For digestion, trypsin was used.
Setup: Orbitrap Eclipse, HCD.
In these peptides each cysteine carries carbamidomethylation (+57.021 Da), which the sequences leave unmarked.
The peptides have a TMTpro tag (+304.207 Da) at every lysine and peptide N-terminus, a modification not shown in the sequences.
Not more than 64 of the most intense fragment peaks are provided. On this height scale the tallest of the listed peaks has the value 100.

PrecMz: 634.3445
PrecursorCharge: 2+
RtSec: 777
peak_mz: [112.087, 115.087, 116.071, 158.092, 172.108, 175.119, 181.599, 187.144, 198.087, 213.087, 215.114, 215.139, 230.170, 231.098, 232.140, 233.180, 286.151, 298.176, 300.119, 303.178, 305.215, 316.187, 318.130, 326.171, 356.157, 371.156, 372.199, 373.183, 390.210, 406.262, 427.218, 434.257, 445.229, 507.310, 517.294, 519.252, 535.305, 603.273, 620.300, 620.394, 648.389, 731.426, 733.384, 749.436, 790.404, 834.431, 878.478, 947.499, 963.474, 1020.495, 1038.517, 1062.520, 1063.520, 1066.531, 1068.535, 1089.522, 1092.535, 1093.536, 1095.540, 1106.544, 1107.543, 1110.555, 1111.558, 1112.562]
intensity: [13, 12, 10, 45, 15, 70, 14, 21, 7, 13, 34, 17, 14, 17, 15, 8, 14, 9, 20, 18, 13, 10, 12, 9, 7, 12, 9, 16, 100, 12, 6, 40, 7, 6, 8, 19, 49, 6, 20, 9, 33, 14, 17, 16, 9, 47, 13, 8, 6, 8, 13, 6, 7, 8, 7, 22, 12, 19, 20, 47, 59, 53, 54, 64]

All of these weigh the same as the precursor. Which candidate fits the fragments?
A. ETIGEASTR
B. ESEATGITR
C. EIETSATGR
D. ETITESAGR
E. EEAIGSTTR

Answer: D, ETITESAGR. Match counts for b and y ions: 7 for A, 3 for B, 4 for C, 13 for D and 3 for E.

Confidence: almost certain, 99%
Peak labels: y(4) = 390.210, y(1) = 175.119, b(2) = 535.305, y(8) = 834.431, y(1)-NH3 = 158.092, b(1) = 434.257, y(2)-NH3 = 215.114, b(3) = 648.389, TI-CO internal = 187.144, y(6) = 620.300, TES-H2O internal = 300.119, y(5) = 519.252, y(3) = 303.178, y(7) = 733.384, TE internal = 231.098, TI internal = 215.139, b(4) = 749.436, y(4)-NH3 = 373.183, y(2) = 232.140, y(3)-NH3 = 286.151, b(4)-H2O = 731.426, R-NH3 immonium = 112.087, tag ion = 305.215, b(5) = 878.478, TE-H2O internal = 213.087, a(1) = 406.262, TES internal = 318.130, TIT internal = 316.187, y(4)-H2O = 372.199, TIT-H2O internal = 298.176, a(3) = 620.394, b(2)-H2O = 517.294, b(6)-H2O = 947.499, TITE internal = 445.229, a(2) = 507.310, y(6)-NH3 = 603.273